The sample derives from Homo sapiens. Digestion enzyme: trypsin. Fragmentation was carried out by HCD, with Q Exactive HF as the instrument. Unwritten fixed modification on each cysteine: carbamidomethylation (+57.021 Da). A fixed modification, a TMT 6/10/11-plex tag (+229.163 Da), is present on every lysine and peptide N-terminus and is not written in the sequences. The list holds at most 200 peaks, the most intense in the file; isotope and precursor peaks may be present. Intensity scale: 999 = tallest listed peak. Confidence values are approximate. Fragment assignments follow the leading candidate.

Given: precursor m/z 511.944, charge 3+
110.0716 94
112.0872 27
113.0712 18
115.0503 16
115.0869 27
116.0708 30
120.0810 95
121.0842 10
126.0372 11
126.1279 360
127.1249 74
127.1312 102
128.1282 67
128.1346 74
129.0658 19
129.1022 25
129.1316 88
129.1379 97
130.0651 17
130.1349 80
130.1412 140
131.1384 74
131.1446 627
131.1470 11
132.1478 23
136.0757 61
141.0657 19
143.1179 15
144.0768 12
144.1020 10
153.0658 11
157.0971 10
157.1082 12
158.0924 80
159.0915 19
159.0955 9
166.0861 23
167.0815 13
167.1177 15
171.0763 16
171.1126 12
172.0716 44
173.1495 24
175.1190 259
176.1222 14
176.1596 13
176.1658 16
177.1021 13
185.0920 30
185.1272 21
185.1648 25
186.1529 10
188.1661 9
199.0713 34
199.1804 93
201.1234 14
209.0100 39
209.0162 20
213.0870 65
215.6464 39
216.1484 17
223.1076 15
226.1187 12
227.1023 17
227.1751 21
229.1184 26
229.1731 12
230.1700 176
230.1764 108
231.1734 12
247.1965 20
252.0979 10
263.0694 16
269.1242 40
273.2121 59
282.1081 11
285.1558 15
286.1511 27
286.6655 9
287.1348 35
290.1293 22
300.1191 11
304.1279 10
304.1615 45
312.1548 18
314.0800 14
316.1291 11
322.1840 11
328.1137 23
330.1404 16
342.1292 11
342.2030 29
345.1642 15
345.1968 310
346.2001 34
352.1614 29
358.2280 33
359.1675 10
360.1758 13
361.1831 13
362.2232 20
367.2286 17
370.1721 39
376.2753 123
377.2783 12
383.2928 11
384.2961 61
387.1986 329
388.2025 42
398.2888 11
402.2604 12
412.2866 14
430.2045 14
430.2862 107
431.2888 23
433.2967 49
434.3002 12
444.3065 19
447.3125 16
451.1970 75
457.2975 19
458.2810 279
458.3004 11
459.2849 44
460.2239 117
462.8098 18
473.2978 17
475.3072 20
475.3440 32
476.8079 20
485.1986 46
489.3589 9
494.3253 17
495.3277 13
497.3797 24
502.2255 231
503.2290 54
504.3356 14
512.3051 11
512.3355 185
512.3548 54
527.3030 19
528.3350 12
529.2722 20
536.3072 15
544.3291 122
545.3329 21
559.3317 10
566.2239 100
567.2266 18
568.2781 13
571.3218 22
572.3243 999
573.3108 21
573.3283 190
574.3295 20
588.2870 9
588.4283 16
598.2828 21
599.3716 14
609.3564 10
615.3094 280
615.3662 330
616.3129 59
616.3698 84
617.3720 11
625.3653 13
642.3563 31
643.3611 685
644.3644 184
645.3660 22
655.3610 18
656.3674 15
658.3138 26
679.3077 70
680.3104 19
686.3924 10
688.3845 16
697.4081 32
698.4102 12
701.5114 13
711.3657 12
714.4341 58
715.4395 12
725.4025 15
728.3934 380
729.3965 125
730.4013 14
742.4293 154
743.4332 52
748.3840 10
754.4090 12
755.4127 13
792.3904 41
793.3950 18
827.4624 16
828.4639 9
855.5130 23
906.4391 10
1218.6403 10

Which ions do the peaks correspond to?
| m/z | ion |
|---|---|
| 175.1190 | y1+ |
| 304.1615 | y2+ |
| 451.1970 | y3+ |
| 566.2239 | y4+ |
| 679.3077 | y5+ |
| 792.3904 | y6+ |
| 345.1968 | b1+ |
| 458.2810 | b2+ |
| 572.3243 | b3+ |
| 643.3611 | b4+ |
| 742.4293 | b5+ |
| 855.5130 | b6+ |
| 157.1082 | y1-H2O+ |
| 158.0924 | y1-NH3+ |
| 286.1511 | y2-H2O+ |
| 287.1348 | y2-NH3+ |
| 387.1986 | y3-CH4SO+ |
| 502.2255 | y4-CH4SO+ |
| 615.3094 | y5-CH4SO+ |
| 728.3934 | y6-CH4SO+ |
| 827.4624 | y7-CH4SO+ |
| 725.4025 | b5-NH3+ |
| 430.2862 | a2+ |
| 544.3291 | a3+ |
| 615.3662 | a4+ |
| 714.4341 | a5+ |
| 143.1179 | internal AV-CO |
| 171.1126 | internal AV |
| 199.1804 | internal LI-CO |
| 201.1234 | internal ID-CO |
| 227.1751 | internal LI |
| 229.1184 | internal ID |
| 263.0694 | internal DM(ox) |
| 285.1558 | internal NAV |
| 342.2030 | internal LID |
| 112.0872 | imm(R-NH3) |
| 230.1700 | whole tag |
| 126.1279 | reporter ion |
| 127.1249 | reporter ion |
| 127.1312 | reporter ion |
| 128.1282 | reporter ion |
| 128.1346 | reporter ion |
| 129.1316 | reporter ion |
| 129.1379 | reporter ion |
| 130.1349 | reporter ion |
| 130.1412 | reporter ion |
| 131.1384 | reporter ion |
| 131.1446 | reporter ion |
| 131.1470 | reporter ion |
| 132.1478 | reporter ion iso1 |
| 159.0955 | y1-NH3+ iso1 |
| 176.1222 | y1+ iso1 |
| 231.1734 | whole tag iso1 |
| 346.2001 | b1+ iso1 |
| 388.2025 | y3-CH4SO+ iso1 |
| 431.2888 | a2+ iso1 |
| 459.2849 | b2+ iso1 |
| 503.2290 | y4-CH4SO+ iso1 |
| 545.3329 | a3+ iso1 |
| 567.2266 | y4+ iso1 |
| 573.3283 | b3+ iso1 |
| 574.3295 | b3+ iso2 |
| 616.3129 | y5-CH4SO+ iso1 |
| 616.3698 | a4+ iso1 |
| 617.3720 | a4+ iso2 |
| 644.3644 | b4+ iso1 |
| 645.3660 | b4+ iso2 |
| 680.3104 | y5+ iso1 |
| 715.4395 | a5+ iso1 |
| 729.3965 | y6-CH4SO+ iso1 |
| 730.4013 | y6-CH4SO+ iso2 |
| 743.4332 | b5+ iso1 |
| 793.3950 | y6+ iso1 |
| 828.4639 | y7-CH4SO+ iso1 |

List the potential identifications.
DINAVLIDM(ox)ER
Certainty: near certain, 99%